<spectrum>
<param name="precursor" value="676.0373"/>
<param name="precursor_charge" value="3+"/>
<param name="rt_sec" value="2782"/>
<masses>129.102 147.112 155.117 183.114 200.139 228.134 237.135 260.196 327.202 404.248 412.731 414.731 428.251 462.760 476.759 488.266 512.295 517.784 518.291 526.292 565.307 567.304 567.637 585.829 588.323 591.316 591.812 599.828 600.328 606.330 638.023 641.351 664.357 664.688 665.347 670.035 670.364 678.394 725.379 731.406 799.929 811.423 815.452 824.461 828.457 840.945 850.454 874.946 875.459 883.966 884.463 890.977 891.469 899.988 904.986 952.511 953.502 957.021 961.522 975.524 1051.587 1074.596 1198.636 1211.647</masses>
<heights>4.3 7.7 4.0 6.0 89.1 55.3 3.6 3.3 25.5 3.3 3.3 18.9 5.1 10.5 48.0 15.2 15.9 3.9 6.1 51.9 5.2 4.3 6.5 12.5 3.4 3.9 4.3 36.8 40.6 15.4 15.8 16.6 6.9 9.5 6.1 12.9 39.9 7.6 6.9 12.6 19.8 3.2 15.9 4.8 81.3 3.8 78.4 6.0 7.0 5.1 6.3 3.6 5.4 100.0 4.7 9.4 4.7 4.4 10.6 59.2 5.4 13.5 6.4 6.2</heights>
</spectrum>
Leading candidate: NLVTHLHHVFPNVNGSIK
ID confidence: 99%
Modified residues: none; Precursor error: -0.4 ppm; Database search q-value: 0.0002; Species: Schizosaccharomyces pombe
Ion assignments:
| m/z | ion |
|---|---|
| 147.112 | y1 +K |
| 260.196 | y2 +I |
| 404.248 | y4 +GS |
| 518.291 | y5 +N |
| 731.406 | y7 +NV |
| 828.457 | y8 +P |
| 414.731 | y8++ |
| 975.524 | y9 +F |
| 488.266 | y9++ |
| 1074.596 | y10 +V |
| 1211.647 | y11 +H |
| 606.330 | y11++ |
| 799.929 | y14++ +HLH |
| 850.454 | y15++ +T |
| 567.304 | y15+++ |
| 899.988 | y16++ +V |
| 600.328 | y16+++ |
| 638.023 | y17+++ +L |
| 228.134 | b2 +NL |
| 327.202 | b3 +V |
| 428.251 | b4 +T |
| 565.307 | b5 +H |
| 678.394 | b6 +L |
| 815.452 | b7 +H |
| 952.511 | b8 +H |
| 476.759 | b8++ |
| 1051.587 | b9 +V |
| 526.292 | b9++ |
| 1198.636 | b10 +F |
| 599.828 | b10++ |
| 129.102 | y1-H2O |
| 811.423 | y8-NH3 |
| 890.977 | y16-H2O++ |
| 891.469 | y16-NH3++ |
| 517.784 | b9-NH3++ |
| 591.316 | b10-NH3++ |
| 874.946 | b16-H2O++ |
| 200.139 | a2 |
| 670.035 | precursor-H2O+++ |
| 670.364 | precursor-NH3+++ |
| 237.135 | internal-HV |
| 567.637 | y15+++ 13C |
| 591.812 | b10-NH3++ 13C |

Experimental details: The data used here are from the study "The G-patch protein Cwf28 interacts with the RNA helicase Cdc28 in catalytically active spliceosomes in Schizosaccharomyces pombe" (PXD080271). The sample was prepared from Schizosaccharomyces pombe. Conditions of this sample: strain: h- cwf28-TAP::KanMX4; genotype: Cwf28 C-terminally TAP-tagged; material: tandem affinity purification eluate from cells; treatment: bait: Cwf28-TAP; medium: YE + 5S, 32 °C; extract: tandem affinity purification, tryptic digest. Protein digestion was performed with trypsin. Instrument and fragmentation method: LTQ Orbitrap Elite, HCD.